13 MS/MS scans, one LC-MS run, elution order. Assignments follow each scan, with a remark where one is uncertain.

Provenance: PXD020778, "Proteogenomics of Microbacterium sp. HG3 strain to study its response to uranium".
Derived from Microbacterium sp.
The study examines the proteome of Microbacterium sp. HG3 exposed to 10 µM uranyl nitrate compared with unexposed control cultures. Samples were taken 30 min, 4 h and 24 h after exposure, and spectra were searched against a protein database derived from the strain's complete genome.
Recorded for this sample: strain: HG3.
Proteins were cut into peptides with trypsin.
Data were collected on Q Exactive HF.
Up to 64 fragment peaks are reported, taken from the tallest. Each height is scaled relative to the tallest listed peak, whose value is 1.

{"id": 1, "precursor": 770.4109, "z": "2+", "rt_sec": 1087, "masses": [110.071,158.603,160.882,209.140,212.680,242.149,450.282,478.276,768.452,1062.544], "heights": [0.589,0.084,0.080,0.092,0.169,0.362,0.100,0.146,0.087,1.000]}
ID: LQVHPTTVTSTAER
Probability correct: 60%
Lower-ranked matches: anything else (40%)
Precursor neutral mass: 1538.807 Da
Fragment annotation: 1062.544 [y10]; 242.149 [b2]; 478.276 [b4]; 450.282 [a4]; 110.071 [immonium H]

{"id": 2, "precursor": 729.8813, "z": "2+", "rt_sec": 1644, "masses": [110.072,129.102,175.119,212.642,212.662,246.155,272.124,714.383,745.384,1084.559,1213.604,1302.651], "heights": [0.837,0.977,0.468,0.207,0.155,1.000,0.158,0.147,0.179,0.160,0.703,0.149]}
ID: RVEVTEIAGEEAR
Probability correct: 90%
Modified residues: none | Molecular formula: C60H103N19O23 | Precursor error: +0.4 ppm | Precursor neutral mass: 1457.748 Da
Fragment annotation: 175.119 [y1]; 246.155 [y2]; 745.384 [y7]; 1302.651 [y12]; 714.383 [b6]; 1084.559 [b10]; 1213.604 [b11]

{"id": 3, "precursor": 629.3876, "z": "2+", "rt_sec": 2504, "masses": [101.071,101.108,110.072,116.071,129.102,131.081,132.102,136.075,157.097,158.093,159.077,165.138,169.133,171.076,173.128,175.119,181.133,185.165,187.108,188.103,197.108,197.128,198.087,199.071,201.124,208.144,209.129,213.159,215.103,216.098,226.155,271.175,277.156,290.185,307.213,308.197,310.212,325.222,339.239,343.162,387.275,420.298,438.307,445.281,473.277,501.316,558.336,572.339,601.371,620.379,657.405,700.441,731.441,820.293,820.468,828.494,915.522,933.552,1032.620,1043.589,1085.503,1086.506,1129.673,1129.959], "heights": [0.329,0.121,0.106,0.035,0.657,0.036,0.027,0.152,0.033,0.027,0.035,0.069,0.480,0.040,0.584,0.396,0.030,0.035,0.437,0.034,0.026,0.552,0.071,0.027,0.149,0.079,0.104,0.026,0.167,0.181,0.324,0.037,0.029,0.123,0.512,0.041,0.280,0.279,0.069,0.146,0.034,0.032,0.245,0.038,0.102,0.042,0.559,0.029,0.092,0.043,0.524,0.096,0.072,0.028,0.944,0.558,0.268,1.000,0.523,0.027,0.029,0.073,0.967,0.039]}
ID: KPVLYVGGGVIR
Probability correct: 99%
Modified residues: none | Molecular formula: C59H100N16O14 | Precursor error: +0.1 ppm | Precursor neutral mass: 1256.761 Da
Fragment annotation: 175.119 [y1]; 387.275 [y3]; 501.316 [y5]; 558.336 [y6]; 657.405 [y7]; 820.468 [y8]; 933.552 [y9]; 1032.620 [y10]; 1129.673 [y11]; 226.155 [b2]; 325.222 [b3]; 438.307 [b4]; 601.371 [b5]; 700.441 [b6]; 158.093 [y1-NH3]; 271.175 [y2-NH3]; 208.144 [b2-H2O]; 209.129 [b2-NH3]; 307.213 [b3-H2O]; 308.197 [b3-NH3]; 420.298 [b4-H2O]; 101.108 [a1]; 620.379 [parent-H2O^2]; 129.102 [int. VG-CO]; 157.097 [int. VG]; 169.133 [int. PV-CO]; 185.165 [int. VL-CO]; 197.128 [int. PV]; 213.159 [int. VL]; 277.156 [int. LY]; 310.212 [int. PVL]; 473.277 [int. PVLY]; 136.075 [immonium Y]

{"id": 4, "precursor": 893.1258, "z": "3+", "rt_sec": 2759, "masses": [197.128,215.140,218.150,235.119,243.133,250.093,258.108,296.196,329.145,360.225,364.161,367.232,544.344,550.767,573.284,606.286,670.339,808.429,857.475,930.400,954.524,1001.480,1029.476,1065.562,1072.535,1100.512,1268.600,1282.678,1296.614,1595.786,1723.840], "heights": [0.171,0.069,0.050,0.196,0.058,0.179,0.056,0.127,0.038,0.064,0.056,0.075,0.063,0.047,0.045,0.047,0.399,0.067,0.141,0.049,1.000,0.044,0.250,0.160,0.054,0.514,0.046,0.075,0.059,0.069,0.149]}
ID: SSDRPSHYVAPVVAEQPPTDAINVK
Probability correct: 90%
Modified residues: none | Molecular formula: C117H185N33O39 | Precursor error: +1.8 ppm | Precursor neutral mass: 2676.356 Da
Fragment annotation: 360.225 [y3]; 544.344 [y5]; 857.475 [y8]; 954.524 [y9]; 1282.678 [y12]; 930.400 [b8]; 1029.476 [b9]; 1100.512 [b10]; 550.767 [b10^2]; 1296.614 [b12]; 1595.786 [b15]; 1723.840 [b16]; 1065.562 [y10-NH3]; 1001.480 [b19-NH3^2]; 197.128 [int. PV]; 258.108 [int. EQ]; 296.196 [int. PVV]; 329.145 [int. AEQ]; 367.232 [int. VAPV]

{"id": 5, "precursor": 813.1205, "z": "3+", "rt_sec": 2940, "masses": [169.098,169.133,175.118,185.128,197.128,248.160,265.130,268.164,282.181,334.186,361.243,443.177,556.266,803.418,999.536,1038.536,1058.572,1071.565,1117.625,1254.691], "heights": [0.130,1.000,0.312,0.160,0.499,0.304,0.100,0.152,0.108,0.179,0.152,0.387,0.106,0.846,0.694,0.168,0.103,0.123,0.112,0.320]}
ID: LAPVHESLRPAPVAPVPETDLTK
Probability correct: 90%
Modified residues: none | Molecular formula: C110H181N29O33 | Precursor error: +0.8 ppm | Precursor neutral mass: 2436.340 Da
Fragment annotation: 248.160 [y2]; 361.243 [y3]; 803.418 [y7]; 999.536 [y9]; 185.128 [b2]; 282.181 [b3]; 268.164 [int. APV]; 334.186 [int. PVH]; 443.177 [int. PETD]

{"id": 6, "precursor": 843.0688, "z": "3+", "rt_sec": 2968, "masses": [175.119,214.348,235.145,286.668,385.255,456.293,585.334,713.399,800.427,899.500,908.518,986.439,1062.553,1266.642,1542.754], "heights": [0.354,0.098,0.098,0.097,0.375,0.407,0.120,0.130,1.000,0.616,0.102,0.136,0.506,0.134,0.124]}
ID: THRDDM[Oxidation]TLTSSGFYVSQEAPIR
Probability correct: 90%
Modified residues: oxidation on M6 | Molecular formula: C107H167N31O38S | Precursor error: +1.5 ppm | Precursor neutral mass: 2526.185 Da
Fragment annotation: 175.119 [y1]; 385.255 [y3]; 456.293 [y4]; 585.334 [y5]; 713.399 [y6]; 800.427 [y7]; 899.500 [y8]; 1062.553 [y9]; 1266.642 [y11]; 986.439 [b8]

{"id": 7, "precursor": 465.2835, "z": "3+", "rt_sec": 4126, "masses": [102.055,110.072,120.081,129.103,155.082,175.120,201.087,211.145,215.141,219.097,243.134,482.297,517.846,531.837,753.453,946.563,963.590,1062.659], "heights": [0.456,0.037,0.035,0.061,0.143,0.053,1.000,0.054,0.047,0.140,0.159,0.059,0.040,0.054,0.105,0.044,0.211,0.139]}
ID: RRPMIVPLVIEA
Probability correct: 90%
Modified residues: none | Molecular formula: C63H112N18O15S | Precursor error: +0.8 ppm | Precursor neutral mass: 1392.829 Da
Fragment annotation: 219.097 [y2]; 753.453 [b6]; 963.590 [b8]; 482.297 [b8^2]; 1062.659 [b9]; 531.837 [b9^2]; 201.087 [y2-H2O]; 946.563 [b8-NH3]; 211.145 [int. PL]; 215.141 [int. IE-CO]; 243.134 [int. IE]; 102.055 [immonium E]

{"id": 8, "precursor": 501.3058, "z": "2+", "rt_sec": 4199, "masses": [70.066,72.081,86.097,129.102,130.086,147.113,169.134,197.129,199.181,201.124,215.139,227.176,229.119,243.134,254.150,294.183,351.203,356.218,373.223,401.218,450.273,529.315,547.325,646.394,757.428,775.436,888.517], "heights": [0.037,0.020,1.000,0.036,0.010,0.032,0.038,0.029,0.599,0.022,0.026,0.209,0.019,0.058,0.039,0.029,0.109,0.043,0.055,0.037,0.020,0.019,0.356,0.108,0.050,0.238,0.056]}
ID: LLEVPVGFK
Probability correct: 99%
Modified residues: none | Molecular formula: C49H80N10O12 | Precursor error: +1.3 ppm | Precursor neutral mass: 1000.597 Da
Fragment annotation: 147.113 [y1]; 294.183 [y2]; 351.203 [y3]; 450.273 [y4]; 547.325 [y5]; 646.394 [y6]; 775.436 [y7]; 888.517 [y8]; 227.176 [b2]; 356.218 [b3]; 129.102 [y1-H2O]; 130.086 [y1-NH3]; 757.428 [y7-H2O]; 199.181 [a2]; 169.134 [int. VP-CO]; 197.129 [int. VP]; 201.124 [int. EV-CO]; 215.139 [int. LE-CO]; 229.119 [int. EV]; 243.134 [int. LE]; 254.150 [int. PVG]; 401.218 [int. PVGF]; 70.066 [immonium P]; 72.081 [immonium V]; 86.097 [immonium L/I]

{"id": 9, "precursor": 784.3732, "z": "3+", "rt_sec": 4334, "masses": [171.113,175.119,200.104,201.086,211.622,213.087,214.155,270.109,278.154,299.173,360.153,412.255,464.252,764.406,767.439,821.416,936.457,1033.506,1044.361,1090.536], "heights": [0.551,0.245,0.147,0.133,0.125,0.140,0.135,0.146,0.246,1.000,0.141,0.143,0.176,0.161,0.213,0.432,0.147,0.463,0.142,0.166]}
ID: VAQLPDFGAGAM[Oxidation]SGPDGGSGVSVMK
Probability correct: 90%
Modified residues: oxidation on M12 | Molecular formula: C99H159N27O35S2 | Precursor error: +1.9 ppm | Precursor neutral mass: 2350.098 Da
Fragment annotation: 278.154 [y2]; 464.252 [y4]; 764.406 [y8]; 821.416 [y9]; 936.457 [y10]; 1033.506 [y11]; 1090.536 [y12]; 171.113 [b2]; 299.173 [b3]; 412.255 [b4]; 200.104 [int. AQ]; 213.087 [int. PD]; 270.109 [int. GPD]

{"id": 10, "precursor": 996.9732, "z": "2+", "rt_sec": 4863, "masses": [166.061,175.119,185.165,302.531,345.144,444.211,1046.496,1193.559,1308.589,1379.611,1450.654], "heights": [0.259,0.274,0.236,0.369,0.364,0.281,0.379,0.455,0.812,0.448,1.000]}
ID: SGAEVVAADFSPGMLAEGER
Probability correct: 90%
Modified residues: none | Molecular formula: C84H133N23O31S | Precursor error: +3.0 ppm | Precursor neutral mass: 1991.932 Da
Fragment annotation: 175.119 [y1]; 1046.496 [y10]; 1193.559 [y11]; 1308.589 [y12]; 1379.611 [y13]; 1450.654 [y14]; 345.144 [b4]; 444.211 [b5]

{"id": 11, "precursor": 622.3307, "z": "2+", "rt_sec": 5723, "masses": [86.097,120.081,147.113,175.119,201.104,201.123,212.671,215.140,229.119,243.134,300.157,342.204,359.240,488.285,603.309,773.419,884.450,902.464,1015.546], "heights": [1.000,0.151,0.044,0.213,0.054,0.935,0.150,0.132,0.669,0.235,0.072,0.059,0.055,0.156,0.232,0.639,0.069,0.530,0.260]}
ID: DLLEGIDEAIR
Probability correct: 99%
Modified residues: none | Molecular formula: C53H90N14O20 | Precursor error: +1.0 ppm | Precursor neutral mass: 1242.647 Da
Fragment annotation: 175.119 [y1]; 359.240 [y3]; 488.285 [y4]; 603.309 [y5]; 773.419 [y7]; 902.464 [y8]; 1015.546 [y9]; 229.119 [b2]; 342.204 [b3]; 884.450 [y8-H2O]; 201.123 [a2]; 215.140 [int. LE-CO]; 243.134 [int. LE]; 300.157 [int. LEG]; 86.097 [immonium L/I]

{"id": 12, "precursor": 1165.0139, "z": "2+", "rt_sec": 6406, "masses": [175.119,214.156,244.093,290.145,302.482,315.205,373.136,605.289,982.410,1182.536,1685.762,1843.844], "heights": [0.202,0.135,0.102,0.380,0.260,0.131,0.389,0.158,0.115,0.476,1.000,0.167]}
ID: QDEIGTPFC[Carbamidomethyl]VTVDFDSLDDR
Probability correct: 90%
Modified residues: carbamidomethylation on C9 | Molecular formula: C99H149N25O38S | Precursor error: -3.6 ppm | Precursor neutral mass: 2328.013 Da
Fragment annotation: 175.119 [y1]; 290.145 [y2]; 605.289 [y5]; 982.410 [y8]; 1182.536 [y10]; 1685.762 [y14]; 1843.844 [y16]; 244.093 [b2]; 373.136 [b3]

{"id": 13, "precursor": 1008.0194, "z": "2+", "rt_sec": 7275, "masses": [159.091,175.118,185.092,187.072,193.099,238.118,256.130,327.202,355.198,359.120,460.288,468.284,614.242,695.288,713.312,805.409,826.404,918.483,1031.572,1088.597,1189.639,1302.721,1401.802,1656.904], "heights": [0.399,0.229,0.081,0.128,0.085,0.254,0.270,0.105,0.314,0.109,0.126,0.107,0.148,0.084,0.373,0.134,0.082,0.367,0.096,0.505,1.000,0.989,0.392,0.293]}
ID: DAGDPSAVITGILTEDATLR
Probability correct: 99%
Modified residues: none | Molecular formula: C85H143N23O33 | Precursor error: +1.2 ppm | Precursor neutral mass: 2014.024 Da
Fragment annotation: 175.118 [y1]; 460.288 [y4]; 805.409 [y7]; 918.483 [y8]; 1031.572 [y9]; 1088.597 [y10]; 1189.639 [y11]; 1302.721 [y12]; 1401.802 [y13]; 1656.904 [y16]; 187.072 [b2]; 359.120 [b4]; 614.242 [b7]; 713.312 [b8]; 826.404 [b9]; 695.288 [b8-H2O]; 185.092 [int. PS]; 238.118 [int. PSA-H2O]; 256.130 [int. PSA]; 355.198 [int. PSAV]; 468.284 [int. PSAVI]